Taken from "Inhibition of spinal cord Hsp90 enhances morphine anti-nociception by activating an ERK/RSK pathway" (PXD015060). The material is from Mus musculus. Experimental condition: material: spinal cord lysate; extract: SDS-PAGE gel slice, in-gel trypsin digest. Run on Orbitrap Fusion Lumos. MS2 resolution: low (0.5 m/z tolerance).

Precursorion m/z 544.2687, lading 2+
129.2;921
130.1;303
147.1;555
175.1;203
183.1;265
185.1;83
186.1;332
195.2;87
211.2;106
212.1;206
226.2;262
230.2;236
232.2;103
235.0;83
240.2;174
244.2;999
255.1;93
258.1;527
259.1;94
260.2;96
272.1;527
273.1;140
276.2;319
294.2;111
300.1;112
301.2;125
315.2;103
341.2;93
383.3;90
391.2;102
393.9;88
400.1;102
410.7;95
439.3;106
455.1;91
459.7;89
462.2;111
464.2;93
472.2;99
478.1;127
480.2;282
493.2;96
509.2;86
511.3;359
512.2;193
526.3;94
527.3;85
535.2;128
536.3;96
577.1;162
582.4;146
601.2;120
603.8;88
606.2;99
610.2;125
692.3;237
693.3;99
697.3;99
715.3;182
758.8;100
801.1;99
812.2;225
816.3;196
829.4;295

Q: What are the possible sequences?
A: [-18.0106]-EVGKDVSDEK
Reliability: high
Not ruled out: none found

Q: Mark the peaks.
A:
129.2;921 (y1-H2O)
130.1;303 (n/a)
147.1;555 (y1)
175.1;203 (n/a)
183.1;265 (a2)
185.1;83 (n/a)
186.1;332 (n/a)
195.2;87 (n/a)
211.2;106 (b2)
212.1;206 (n/a)
226.2;262 (n/a)
230.2;236 (n/a)
232.2;103 (n/a)
235.0;83 (n/a)
240.2;174 (a3)
244.2;999 (n/a)
255.1;93 (n/a)
258.1;527 (n/a)
259.1;94 (n/a)
260.2;96 (n/a)
272.1;527 (n/a)
273.1;140 (n/a)
276.2;319 (y2)
294.2;111 (n/a)
300.1;112 (n/a)
301.2;125 (n/a)
315.2;103 (n/a)
341.2;93 (n/a)
383.3;90 (n/a)
391.2;102 (y3)
393.9;88 (n/a)
400.1;102 (n/a)
410.7;95 (n/a)
439.3;106 (y8++)
455.1;91 (n/a)
459.7;89 (n/a)
462.2;111 (n/a)
464.2;93 (n/a)
472.2;99 (n/a)
478.1;127 (y4)
480.2;282 (n/a)
493.2;96 (b5-H2O)
509.2;86 (n/a)
511.3;359 (b5)
512.2;193 (n/a)
526.3;94 (n/a)
527.3;85 (n/a)
535.2;128 (parent-H2O++)
536.3;96 (n/a)
577.1;162 (y5)
582.4;146 (n/a)
601.2;120 (n/a)
603.8;88 (n/a)
606.2;99 (n/a)
610.2;125 (b6)
692.3;237 (y6)
693.3;99 (y6 iso1)
697.3;99 (b7)
715.3;182 (n/a)
758.8;100 (n/a)
801.1;99 (n/a)
812.2;225 (b8)
816.3;196 (n/a)
829.4;295 (n/a)

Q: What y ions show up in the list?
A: y1, y2, y3, y4, y5, y6 and y8.

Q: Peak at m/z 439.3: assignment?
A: The peak at m/z 439.3 belongs to y8++, i.e. the last 8 residues (GKDVSDEK), charge 2+.

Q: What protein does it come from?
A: Citrate synthase, mitochondrial (Cs, Q9CZU6), residues 318 to 327.